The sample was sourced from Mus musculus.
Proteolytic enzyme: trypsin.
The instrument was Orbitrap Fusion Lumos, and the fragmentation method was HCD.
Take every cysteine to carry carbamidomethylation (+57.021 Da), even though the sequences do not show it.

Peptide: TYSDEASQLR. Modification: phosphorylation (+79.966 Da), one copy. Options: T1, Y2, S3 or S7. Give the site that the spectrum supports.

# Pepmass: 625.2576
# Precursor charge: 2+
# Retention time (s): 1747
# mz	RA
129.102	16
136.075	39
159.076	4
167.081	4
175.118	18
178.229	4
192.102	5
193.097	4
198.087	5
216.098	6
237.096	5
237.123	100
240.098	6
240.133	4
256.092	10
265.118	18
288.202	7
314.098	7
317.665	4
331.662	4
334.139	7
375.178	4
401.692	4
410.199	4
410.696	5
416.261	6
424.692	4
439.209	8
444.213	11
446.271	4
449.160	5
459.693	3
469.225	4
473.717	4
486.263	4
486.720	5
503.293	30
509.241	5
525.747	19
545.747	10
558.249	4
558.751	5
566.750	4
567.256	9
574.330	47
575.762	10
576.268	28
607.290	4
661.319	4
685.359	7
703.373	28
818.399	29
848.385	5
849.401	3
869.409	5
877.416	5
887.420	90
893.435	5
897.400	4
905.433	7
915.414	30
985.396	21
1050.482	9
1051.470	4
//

The site of modification is S3; the peptide is TYS[+79.9663]DEASQLR. It is S3, and not Y2, that fits b2 at 265.118 and y8 at 985.396. The ion evidence from b2 at 265.118 and y8 at 985.396 matches a modified S3 and not a modification on T1. Fits S3, not S7: y4 at 503.293, y5 at 574.330 and y7 at 818.399.

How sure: near certain
Identified fragments:
immonium Y: 136.075
AS internal: 159.076
y1: 175.118
SQ-H2O internal: 198.087
SQ internal: 216.098
a2: 237.123
b2: 265.118
y2: 288.202
b3-H3PO4: 334.139
y3: 416.261
y8-H3PO4(2+): 444.213
y4-NH3: 486.263
y4: 503.293
y9-H3PO4(2+): 525.747
y5: 574.330
p-H3PO4(2+): 576.268
y6-H2O: 685.359
y6: 703.373
y7: 818.399
y8-H3PO4: 887.420
y8: 985.396
y9-H3PO4: 1050.482